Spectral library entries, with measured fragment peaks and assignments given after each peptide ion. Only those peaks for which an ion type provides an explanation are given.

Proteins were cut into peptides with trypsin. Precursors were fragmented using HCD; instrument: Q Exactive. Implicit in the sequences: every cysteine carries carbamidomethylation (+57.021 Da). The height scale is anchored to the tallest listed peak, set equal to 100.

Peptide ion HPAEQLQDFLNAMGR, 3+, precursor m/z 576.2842
120.081 79 immonium F
169.097 15 int. PA
175.119 20 y1
232.140 11 y2
235.118 16 b2
242.150 15 int. QL
244.093 16 int. QD
282.132 8 b5++
288.147 8 b3-H2O
338.673 9 b6++
363.181 20 y3
434.218 32 y4
435.198 12 b4
460.218 7 b8++
517.248 6 y9-H2O++
531.233 10 y5-NH3
545.245 11 b5-H2O
548.261 100 y5
563.257 65 b5
648.343 6 a6
661.345 52 y6
676.342 33 b6
804.399 12 b7
808.414 26 y7
901.415 14 b8-H2O
902.407 11 b8-NH3
919.426 37 b8
923.440 51 y8
1049.476 7 b9-NH3
1066.495 17 b9
Chance of being right: 0.99

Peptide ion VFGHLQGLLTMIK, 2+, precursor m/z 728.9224
101.072 35 immonium Q
104.053 33 immonium M
110.072 41 immonium H
120.081 100 immonium F
129.102 72 y1-H2O
130.087 39 y1-NH3
143.118 32 int. GL-CO
147.113 96 y1
167.093 25 int. GH-CO
171.113 19 int. GL
187.144 46 int. LT-CO
195.089 26 int. GH
215.139 35 int. LT
219.149 41 a2
242.150 20 int. LQ
260.197 48 y2
391.239 27 y3
413.230 53 a4
441.224 63 b4
492.287 29 y4
524.803 22 b10-H2O++
526.314 24 a5
533.805 20 b10++
554.310 48 b5
577.346 61 y10++
605.853 85 y11++
679.388 54 y12++
682.369 27 b6
775.475 61 y7
852.480 24 b8
886.510 27 y8-NH3
903.537 64 y8
1016.619 87 y9
1048.595 27 b10-H2O
1066.610 24 b10
1179.636 24 b11-H2O
1197.647 25 b11
1210.698 27 y11
Chance of being right: 0.99

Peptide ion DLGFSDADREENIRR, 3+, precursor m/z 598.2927
175.119 31 y1
201.124 100 a2
229.118 22 b2
279.678 6 y4++
286.140 17 b3
344.198 7 y5++
486.771 20 y7++
522.255 22 y13+++
559.948 54 y14+++
570.797 4 y9-H2O++
571.296 5 y9-NH3++
579.803 11 y9++
592.287 13 parent-H2O+++
628.810 6 y10-NH3++
637.317 5 y10++
671.826 7 y11-H2O++
672.324 14 y11-NH3++
680.833 27 y11++
745.365 5 y12-H2O++
745.857 8 y12-NH3++
754.366 15 y12++
773.873 26 y13-H2O++
774.368 49 y13-NH3++
782.877 77 y13++
809.880 4 b14++
Chance of being right: 0.99

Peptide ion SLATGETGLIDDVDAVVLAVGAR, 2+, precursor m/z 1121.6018
173.092 5 int. AT
173.128 7 a2
175.119 9 y1
201.123 13 b2
272.160 14 b3
284.197 8 int. GLI
288.119 9 int. TGE
303.177 39 y3
355.198 6 b4-H2O
359.156 6 int. ATGE
373.209 8 b4
402.246 19 y4
412.218 7 b5-H2O
430.231 6 b5
473.284 34 y5
531.277 7 a6
541.262 20 b6-H2O
559.273 17 b6
586.368 29 y6
642.309 12 b7-H2O
660.319 8 b7
685.436 34 y7
699.330 17 b8-H2O
717.340 10 b8
802.434 6 a9
812.414 25 b9-H2O
830.425 19 b9
838.508 5 y9-NH3
855.542 20 y9
943.512 8 b10
970.569 31 y10
1069.637 18 y11
1112.595 6 parent-H2O++
1184.663 26 y12
1299.691 100 y13
1412.775 87 y14
1525.857 19 y15
1582.880 53 y16
1683.929 37 y17
1812.979 6 y18
1869.996 13 y19
Chance of being right: 0.99